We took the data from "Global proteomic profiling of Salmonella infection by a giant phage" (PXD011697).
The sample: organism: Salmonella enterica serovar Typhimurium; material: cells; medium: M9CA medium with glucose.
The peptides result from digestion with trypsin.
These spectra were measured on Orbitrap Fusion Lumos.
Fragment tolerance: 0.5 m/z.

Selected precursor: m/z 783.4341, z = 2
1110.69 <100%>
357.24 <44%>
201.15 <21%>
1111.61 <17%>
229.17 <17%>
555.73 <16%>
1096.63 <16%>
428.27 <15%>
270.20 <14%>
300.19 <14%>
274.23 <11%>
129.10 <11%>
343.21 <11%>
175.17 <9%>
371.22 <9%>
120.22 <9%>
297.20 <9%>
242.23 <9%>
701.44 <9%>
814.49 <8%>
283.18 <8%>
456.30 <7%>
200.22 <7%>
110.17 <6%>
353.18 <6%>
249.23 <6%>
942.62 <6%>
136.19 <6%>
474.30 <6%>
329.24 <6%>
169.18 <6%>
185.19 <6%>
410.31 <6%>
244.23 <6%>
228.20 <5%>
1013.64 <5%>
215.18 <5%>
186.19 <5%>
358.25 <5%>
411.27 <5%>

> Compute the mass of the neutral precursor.
That works out to 1564.854 Da: (m/z − 1.00728) × 2.

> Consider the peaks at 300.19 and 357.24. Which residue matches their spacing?
Difference 57.05, in line with glycine (G) (residue mass 57.02).

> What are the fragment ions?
{"175.17": "y1+ +R", "274.23": "y2+ +V", "474.30": "y4+ +AE", "701.44": "y6+ +NI", "814.49": "y7+ +I", "942.62": "y8+ +Q", "1013.64": "y9+ +A", "1110.69": "y10+ +P", "555.73": "y10++", "229.17": "b2+ +DI", "300.19": "b3+ +A", "357.24": "b4+ +G", "283.18": "b3-NH3+", "201.15": "a2+", "329.24": "a4+", "428.27": "a5+", "358.25": "b4+ isotope", "1111.61": "y10+ isotope"}

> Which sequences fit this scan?
DIAGVPAQINIAEVR
Confidence: confident, 99%
Alternative assignments: none in contention

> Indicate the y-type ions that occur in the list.
y1, y2, y4, y6, y7, y8, y9 and y10.

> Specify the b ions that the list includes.
b2, b3 and b4.

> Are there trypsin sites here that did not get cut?
Zero.

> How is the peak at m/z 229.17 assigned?
m/z 229.17 corresponds to b2+, i.e. the first 2 residues (DI), charge 1+.